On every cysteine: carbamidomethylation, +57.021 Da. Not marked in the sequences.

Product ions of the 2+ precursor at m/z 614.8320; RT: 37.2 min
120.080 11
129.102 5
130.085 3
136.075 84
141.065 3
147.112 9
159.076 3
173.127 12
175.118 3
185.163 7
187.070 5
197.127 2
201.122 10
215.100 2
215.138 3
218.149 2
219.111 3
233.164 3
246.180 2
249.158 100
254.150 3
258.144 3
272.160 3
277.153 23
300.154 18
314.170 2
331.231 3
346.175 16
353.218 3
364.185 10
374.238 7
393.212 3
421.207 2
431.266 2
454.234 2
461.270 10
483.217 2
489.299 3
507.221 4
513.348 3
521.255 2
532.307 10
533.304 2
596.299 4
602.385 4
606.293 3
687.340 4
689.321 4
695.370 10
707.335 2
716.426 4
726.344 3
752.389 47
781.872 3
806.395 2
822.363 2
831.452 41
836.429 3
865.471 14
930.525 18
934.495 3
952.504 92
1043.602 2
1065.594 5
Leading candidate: YISLGYASGAVK (confidence 99%)
Error: -0.4 ppm | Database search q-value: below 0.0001 | Order not shown by the fragments: G9-A10
Annotated peaks:
249.158,a2
952.504,y10
136.075,immonium Y
752.389,y8
277.153,b2
346.175,b3-H2O
865.471,y9
173.127,internal IS-CO
201.122,internal IS
364.185,b3
695.370,y7
532.307,y6
461.270,y5
147.112,y1
374.238,y4
129.102,y1-H2O
1065.594,y11
258.144,y6-NH3 2+
141.065,internal AS-H2O
130.085,y1-NH3
934.495,y10-H2O
159.076,internal AS
246.180,y2
533.304,y11 2+
421.207,internal SLGY

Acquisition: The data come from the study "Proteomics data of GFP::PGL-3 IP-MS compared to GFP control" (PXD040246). The sample was obtained from Caenorhabditis elegans. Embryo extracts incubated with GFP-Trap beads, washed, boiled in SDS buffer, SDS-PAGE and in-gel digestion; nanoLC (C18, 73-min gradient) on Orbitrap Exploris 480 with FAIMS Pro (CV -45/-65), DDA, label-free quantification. The sample: material: embryos; treatment: heat stress (26 °C); extract: GFP-Trap immunoprecipitation. The digest was prepared with trypsin. Instrument: Orbitrap Exploris 480; fragmentation: HCD.